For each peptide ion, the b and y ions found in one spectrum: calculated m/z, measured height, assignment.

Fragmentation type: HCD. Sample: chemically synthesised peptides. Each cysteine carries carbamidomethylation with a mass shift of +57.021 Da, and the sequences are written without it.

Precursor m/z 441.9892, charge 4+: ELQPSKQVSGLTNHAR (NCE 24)
[175.119] 1 [y1+],
[192.111] 1 [y3++],
[243.134] 2 [b2+],
[246.156] 2 [y2+],
[249.133] 1 [y4++],
[285.819] 1 [y8+++],
[299.656] 5 [y5++],
[318.842] 1 [y9+++],
[356.198] 3 [y6++],
[371.193] 1 [b3+],
[383.215] 3 [y3+],
[384.709] 7 [y7++],
[404.227] 3 [y11+++],
[428.225] 25 [y8++],
[433.237] 4 [y12+++],
[465.588] 100 [y13+++],
[477.759] 7 [y9++],
[497.258] 8 [y4+],
[499.269] 1 [b9++],
[508.274] 1 [y14+++],
[541.789] 3 [y10++],
[598.306] 9 [y5+],
[605.836] 4 [y11++],
[649.352] 6 [y12++],
[683.372] 1 [b6+],
[697.879] 1 [y13++],
[711.390] 1 [y6+],
[768.411] 3 [y7+],
[811.431] 1 [b7+],
[855.443] 3 [y8+],
[954.512] 1 [y9+]

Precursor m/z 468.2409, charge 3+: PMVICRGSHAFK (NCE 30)
[147.113] 31 [y1+],
[229.101] 26 [b2+],
[294.181] 30 [y2+],
[328.169] 8 [b3+],
[365.218] 10 [y3+],
[451.223] 1 [b8++],
[481.735] 7 [y8++],
[502.277] 1 [y4+],
[519.752] 27 [b9++],
[538.277] 29 [y9++],
[555.271] 15 [b10++],
[587.811] 90 [y10++],
[628.805] 4 [b11++],
[646.331] 3 [y6+],
[653.331] 100 [y11++],
[901.438] 5 [b8+],
[962.463] 4 [y8+],
[1075.547] 4 [y9+]

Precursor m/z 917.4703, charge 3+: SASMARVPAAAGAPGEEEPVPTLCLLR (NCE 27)
[159.076] 2 [b2+],
[175.119] 4 [y1+],
[246.108] 1 [b3+],
[288.203] 2 [y2+],
[401.287] 3 [y3+],
[436.755] 28 [y7++],
[471.745] 5 [b10++],
[507.263] 7 [b11++],
[534.815] 6 [y9++],
[535.774] 25 [b12++],
[561.318] 7 [y4+],
[571.293] 9 [b13++],
[599.337] 2 [y10++],
[604.287] 4 [b6+],
[619.819] 2 [b14++],
[648.330] 2 [b15++],
[674.402] 4 [y5+],
[703.356] 14 [b7+],
[712.851] 3 [b16++],
[775.449] 3 [y6+],
[777.372] 3 [b17++],
[805.416] 76 [y14++],
[840.935] 2 [y15++],
[841.894] 5 [b18++],
[871.445] 6 [b9+],
[872.502] 60 [y7+],
[939.954] 2 [b20++],
[942.483] 8 [b10+],
[971.571] 3 [y8+],
[1013.520] 11 [b11+],
[1024.528] 3 [y20++],
[1068.623] 83 [y9+],
[1141.578] 100 [b13+],
[1197.666] 14 [y10+],
[1296.667] 2 [y25++],
[1326.709] 10 [y11+],
[1455.751] 2 [y12+],
[1512.773] 5 [y13+],
[1553.738] 2 [b17+],
[1609.825] 14 [y14+],
[1682.780] 5 [b18+],
[1878.901] 2 [b20+]

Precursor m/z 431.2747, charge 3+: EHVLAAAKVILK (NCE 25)
[147.113] 52 [y1+],
[187.144] 4 [y3++],
[236.678] 1 [y4++],
[260.197] 18 [y2+],
[267.109] 50 [b2+],
[300.726] 11 [y5++],
[336.244] 13 [y6++],
[366.177] 18 [b3+],
[371.763] 19 [y7++],
[373.281] 16 [y3+],
[407.281] 42 [y8++],
[410.737] 3 [b8++],
[460.272] 15 [b9++],
[463.823] 62 [y9++],
[472.349] 40 [y4+],
[479.261] 8 [b4+],
[513.358] 100 [y10++],
[516.814] 15 [b10++],
[550.298] 17 [b5+],
[573.356] 8 [b11++],
[581.887] 8 [y11++],
[600.444] 19 [y5+],
[621.336] 19 [b6+],
[671.481] 21 [y6+],
[692.373] 18 [b7+],
[742.519] 16 [y7+],
[813.556] 24 [y8+],
[820.468] 4 [b8+],
[919.536] 5 [b9+],
[926.640] 3 [y9+],
[1032.620] 2 [b10+]

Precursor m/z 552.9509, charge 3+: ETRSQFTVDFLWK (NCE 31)
[147.113] 18 [y1+],
[231.098] 2 [b2+],
[301.648] 2 [b5++],
[333.192] 58 [y2+],
[375.182] 5 [b6++],
[387.199] 2 [b3+],
[404.224] 2 [y6++],
[425.706] 6 [b7++],
[446.276] 20 [y3+],
[592.311] 2 [y9++],
[593.345] 35 [y4+],
[602.289] 47 [b5+],
[708.372] 100 [y5+],
[713.878] 4 [y11++],
[749.358] 25 [b6+],
[764.401] 6 [y12++],
[807.440] 71 [y6+],
[850.405] 14 [b7+],
[908.488] 44 [y7+],
[1055.556] 7 [y8+]

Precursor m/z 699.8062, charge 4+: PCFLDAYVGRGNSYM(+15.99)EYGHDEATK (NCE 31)
[147.113] 17 [y1+],
[248.160] 9 [y2+],
[258.091] 61 [b2+],
[319.198] 6 [y3+],
[350.667] 10 [y6++],
[379.177] 5 [y7++],
[405.159] 19 [b3+],
[448.240] 11 [y4+],
[460.709] 13 [y8++],
[518.243] 6 [b4+],
[563.267] 11 [y5+],
[598.748] 7 [y10++],
[633.270] 10 [b5+],
[643.951] 2 [y17+++],
[675.817] 6 [b12++],
[698.306] 3 [y18+++],
[700.326] 100 [y6+],
[704.307] 8 [b6+],
[719.333] 19 [b13++],
[721.985] 8 [y19+++],
[757.348] 27 [y7+],
[760.327] 9 [y20+++],
[783.661] 3 [b20+++],
[798.022] 7 [y21+++],
[800.864] 7 [b14++],
[847.045] 12 [y22+++],
[867.371] 7 [b7+],
[900.388] 5 [y23+++],
[915.889] 11 [y16++],
[920.411] 15 [y8+],
[965.423] 7 [y17++],
[966.439] 6 [b8+],
[1046.955] 8 [y18++],
[1049.453] 7 [y9+],
[1082.474] 7 [y19++],
[1139.987] 13 [y20++],
[1196.529] 9 [y21++]

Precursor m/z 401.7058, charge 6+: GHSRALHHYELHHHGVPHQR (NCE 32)
[175.119] 25 [y1+],
[195.088] 44 [b2+],
[220.622] 14 [y3++],
[269.148] 69 [y4++],
[277.484] 42 [y7+++],
[303.178] 62 [y2+],
[311.675] 4 [b6++],
[323.171] 28 [y8+++],
[368.857] 7 [y9+++],
[380.204] 27 [b7++],
[396.860] 7 [b10+++],
[415.723] 50 [y7++],
[440.236] 54 [y3+],
[448.734] 29 [b8++],
[484.252] 11 [y8++],
[509.258] 8 [b5+],
[525.927] 7 [b13+++],
[530.265] 15 [b9++],
[537.289] 100 [y4+],
[549.606] 7 [y13+++],
[590.621] 15 [b15+++],
[594.786] 48 [b10++],
[622.342] 24 [b6+],
[636.358] 7 [y5+],
[651.329] 17 [b11++],
[693.379] 31 [y6+],
[759.401] 33 [b7+],
[830.438] 6 [y7+]

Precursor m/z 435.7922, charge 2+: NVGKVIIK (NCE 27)
[147.113] 17 [y1+],
[214.119] 22 [b2+],
[260.197] 6 [y2+],
[271.140] 2 [b3+],
[306.197] 1 [b6++],
[329.237] 3 [y6++],
[373.281] 4 [y3+],
[378.771] 18 [y7++],
[399.235] 1 [b4+],
[472.349] 8 [y4+],
[498.303] 3 [b5+],
[600.444] 3 [y5+],
[611.388] 9 [b6+],
[657.466] 100 [y6+],
[724.472] 6 [b7+],
[756.534] 5 [y7+]

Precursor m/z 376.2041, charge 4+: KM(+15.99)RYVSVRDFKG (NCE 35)
[199.106] 1 [b4+++],
[204.134] 13 [y2+],
[216.623] 1 [b3++],
[270.149] 1 [y7+++],
[311.669] 1 [y5++],
[346.196] 2 [b8+++],
[347.689] 3 [b5++],
[351.203] 19 [y3+],
[357.526] 100 [y9+++],
[361.203] 4 [y6++],
[384.538] 27 [b9+++],
[404.719] 15 [y7++],
[409.560] 17 [y10+++],
[432.239] 12 [b3+],
[433.561] 10 [b10+++],
[440.739] 1 [b7++],
[454.253] 5 [y8++],
[458.571] 13 [y11+++],
[466.230] 5 [y4+],
[476.259] 4 [b11+++],
[535.785] 20 [y9++],
[576.303] 6 [b9++],
[622.331] 6 [y5+],
[649.837] 3 [b10++],
[721.399] 1 [y6+],
[808.431] 5 [y7+],
[907.500] 1 [y8+]

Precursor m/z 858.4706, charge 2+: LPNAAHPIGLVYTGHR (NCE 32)
[175.119] 8 [y1+],
[211.144] 4 [b2+],
[325.187] 5 [b3+],
[396.224] 6 [b4+],
[467.261] 11 [b5+],
[604.320] 20 [b6+],
[625.344] 5 [y11++],
[732.379] 5 [y6+],
[801.929] 12 [y15++],
[902.484] 12 [y8+],
[1015.568] 5 [y9+],
[1112.621] 100 [y10+],
[1249.680] 18 [y11+],
[1320.717] 5 [y12+],
[1505.797] 4 [y14+]

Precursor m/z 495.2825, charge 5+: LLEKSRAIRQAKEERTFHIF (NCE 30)
[166.086] 93 [y1+],
[227.175] 24 [b2+],
[279.170] 54 [y2+],
[410.727] 3 [y6++],
[456.287] 3 [b8++],
[475.248] 36 [y7++],
[508.639] 11 [b13+++],
[637.369] 4 [b16+++],
[686.392] 45 [b17+++],
[732.078] 100 [b18+++]

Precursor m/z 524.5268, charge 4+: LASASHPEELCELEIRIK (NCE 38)
[147.113] 22 [y1+],
[185.128] 49 [b2+],
[260.197] 11 [y2+],
[265.195] 4 [y4++],
[272.160] 2 [b3+],
[329.716] 2 [y5++],
[386.258] 13 [y6++],
[416.298] 19 [y3+],
[450.779] 2 [y7++],
[461.717] 5 [b9++],
[510.273] 2 [y12+++],
[529.382] 78 [y4+],
[530.795] 6 [y8++],
[587.337] 5 [y9++],
[637.660] 3 [y16+++],
[651.858] 4 [y10++],
[658.425] 100 [y5+],
[716.379] 3 [y11++],
[764.906] 23 [y12++],
[771.509] 63 [y6+],
[876.951] 2 [y14++],
[900.551] 44 [y7+],
[912.470] 3 [y15++],
[922.427] 24 [b9+],
[1035.510] 3 [b10+],
[1060.582] 27 [y8+],
[1173.666] 5 [y9+],
[1302.709] 6 [y10+],
[1431.751] 2 [y11+],
[1528.804] 6 [y12+]

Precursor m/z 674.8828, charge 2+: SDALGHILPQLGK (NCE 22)
[147.113] 9 [y1+],
[203.066] 3 [b2+],
[204.134] 35 [y2+],
[274.103] 30 [b3+],
[317.218] 21 [y3+],
[387.187] 9 [b4+],
[444.209] 8 [b5+],
[445.277] 2 [y4+],
[453.282] 24 [y8++],
[481.793] 37 [y9++],
[516.777] 8 [b10++],
[538.335] 24 [y10++],
[542.330] 100 [y5+],
[573.319] 5 [b11++],
[573.853] 93 [y11++],
[581.268] 38 [b6+],
[601.830] 4 [b12++],
[631.367] 6 [y12++],
[655.414] 58 [y6+],
[694.352] 54 [b7+],
[768.498] 39 [y7+],
[807.436] 92 [b8+],
[904.489] 2 [b9+],
[905.557] 21 [y8+],
[962.578] 39 [y9+],
[1032.547] 16 [b10+],
[1075.662] 5 [y10+],
[1145.631] 24 [b11+],
[1202.653] 11 [b12+]

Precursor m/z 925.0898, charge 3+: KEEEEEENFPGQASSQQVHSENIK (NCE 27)
[147.113] 13 [y1+],
[258.145] 4 [b2+],
[260.197] 6 [y2+],
[364.190] 8 [y6++],
[374.240] 8 [y3+],
[387.187] 4 [b3+],
[413.725] 3 [y7++],
[477.754] 2 [y8++],
[503.282] 5 [y4+],
[509.204] 2 [b8++],
[516.230] 6 [b4+],
[541.783] 2 [y9++],
[582.738] 4 [b9++],
[585.299] 7 [y10++],
[590.314] 23 [y5+],
[628.815] 14 [y11++],
[631.265] 2 [b10++],
[645.273] 7 [b5+],
[659.775] 2 [b11++],
[664.334] 14 [y12++],
[723.805] 5 [b12++],
[727.373] 36 [y6+],
[728.363] 13 [y13++],
[756.874] 3 [y14++],
[759.323] 12 [b13++],
[774.315] 9 [b6+],
[802.839] 2 [b14++],
[805.400] 100 [y15++],
[826.442] 16 [y7+],
[846.355] 1 [b15++],
[878.934] 18 [y16++],
[903.358] 11 [b7+],
[935.956] 9 [y17++],
[954.500] 13 [y8+],
[974.414] 6 [b17++],
[1000.477] 8 [y18++],
[1017.401] 21 [b8+],
[1023.948] 5 [b18++],
[1064.998] 7 [y19++],
[1082.559] 6 [y9+],
[1092.477] 11 [b19++],
[1129.520] 5 [y20++],
[1164.469] 60 [b9+],
[1169.591] 12 [y10+],
[1194.041] 4 [y21++],
[1200.515] 3 [b21++],
[1256.623] 17 [y11+],
[1258.562] 14 [y22++],
[1261.522] 1 [b10+],
[1314.078] 10 [b23++],
[1318.543] 4 [b11+],
[1323.083] 10 [y23++],
[1327.660] 14 [y12+],
[1446.602] 4 [b12+],
[1455.719] 1 [y13+],
[1512.740] 5 [y14+],
[1517.639] 5 [b13+],
[1604.671] 2 [b14+],
[1609.793] 7 [y15+],
[1691.703] 1 [b15+],
[1819.762] 1 [b16+]